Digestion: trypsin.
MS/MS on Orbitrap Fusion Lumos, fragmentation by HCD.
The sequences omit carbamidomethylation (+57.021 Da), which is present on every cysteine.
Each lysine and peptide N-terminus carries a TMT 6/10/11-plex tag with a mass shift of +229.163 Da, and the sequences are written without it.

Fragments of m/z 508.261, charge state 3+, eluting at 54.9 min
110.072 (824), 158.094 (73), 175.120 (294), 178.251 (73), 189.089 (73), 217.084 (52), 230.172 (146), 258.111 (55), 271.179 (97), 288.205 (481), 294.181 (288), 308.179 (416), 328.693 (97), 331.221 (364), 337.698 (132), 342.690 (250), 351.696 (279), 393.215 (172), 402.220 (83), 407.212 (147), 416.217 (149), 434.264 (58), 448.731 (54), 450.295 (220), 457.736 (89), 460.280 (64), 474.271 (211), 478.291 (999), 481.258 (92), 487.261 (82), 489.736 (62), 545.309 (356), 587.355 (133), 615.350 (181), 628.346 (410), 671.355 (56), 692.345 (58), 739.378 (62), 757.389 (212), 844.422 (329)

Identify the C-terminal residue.
Arginine, written R.

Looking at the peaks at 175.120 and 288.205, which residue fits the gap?
The peaks are 113.085 apart, matching leucine or isoleucine (L/I) with residue mass 113.084.

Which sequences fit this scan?
TFHSEM(+15.99)AGEIR, near certain, 99%

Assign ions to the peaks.
ion	m/z
imm(H)	110.072
y_1-17	158.094
y_1	175.120
internal-SE-28	189.089
internal-SE	217.084
whole tag	230.172
internal-AGE	258.111
y_2-17	271.179
y_2	288.205
b_3(2+)	308.179
b_1	331.221
b_4-18(2+)	342.690
b_4(2+)	351.696
b_5-18(2+)	407.212
b_5(2+)	416.217
a_2	450.295
b_2-18	460.280
y_4	474.271
b_2	478.291
b_6(2+)	489.736
y_5	545.309
a_3	587.355
b_3	615.350
y_6-64	628.346
y_6	692.345
y_7-64	757.389
y_8-64	844.422

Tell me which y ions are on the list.
y1, y2, y4, y5 and y6.